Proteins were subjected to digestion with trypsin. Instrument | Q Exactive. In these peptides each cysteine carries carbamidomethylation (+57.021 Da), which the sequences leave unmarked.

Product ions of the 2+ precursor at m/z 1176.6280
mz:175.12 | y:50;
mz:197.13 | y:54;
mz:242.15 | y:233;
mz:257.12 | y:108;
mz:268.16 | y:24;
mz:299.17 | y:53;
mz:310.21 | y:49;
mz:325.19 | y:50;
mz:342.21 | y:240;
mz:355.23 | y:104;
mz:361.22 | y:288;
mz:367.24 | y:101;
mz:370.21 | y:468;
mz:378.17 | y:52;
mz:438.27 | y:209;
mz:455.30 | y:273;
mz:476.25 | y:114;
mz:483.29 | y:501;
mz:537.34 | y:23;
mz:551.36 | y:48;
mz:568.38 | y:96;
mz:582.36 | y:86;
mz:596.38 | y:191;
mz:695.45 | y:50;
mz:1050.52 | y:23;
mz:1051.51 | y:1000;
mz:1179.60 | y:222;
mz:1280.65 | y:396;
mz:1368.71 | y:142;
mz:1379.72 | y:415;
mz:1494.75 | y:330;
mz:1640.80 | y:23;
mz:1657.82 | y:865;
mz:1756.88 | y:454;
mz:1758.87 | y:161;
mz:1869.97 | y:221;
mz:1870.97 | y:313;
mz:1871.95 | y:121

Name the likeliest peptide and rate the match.
GALGALLVYDVTKPTTFEN(deam)VSR
P(correct): 99%

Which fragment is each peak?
[(175.12, "y1"), (242.15, "b3"), (299.17, "b4"), (342.21, "a5"), (355.23, "internal LGAL"), (361.22, "y3"), (370.21, "b5"), (378.17, "internal VYD"), (455.30, "a6"), (476.25, "y4"), (483.29, "b6"), (568.38, "a7"), (596.38, "b7"), (695.45, "b8"), (1051.51, "y9"), (1179.60, "y10"), (1280.65, "y11"), (1379.72, "y12"), (1494.75, "y13"), (1640.80, "y14-NH3"), (1657.82, "y14"), (1756.88, "y15"), (1869.97, "y16"), (1870.97, "y16 13C")]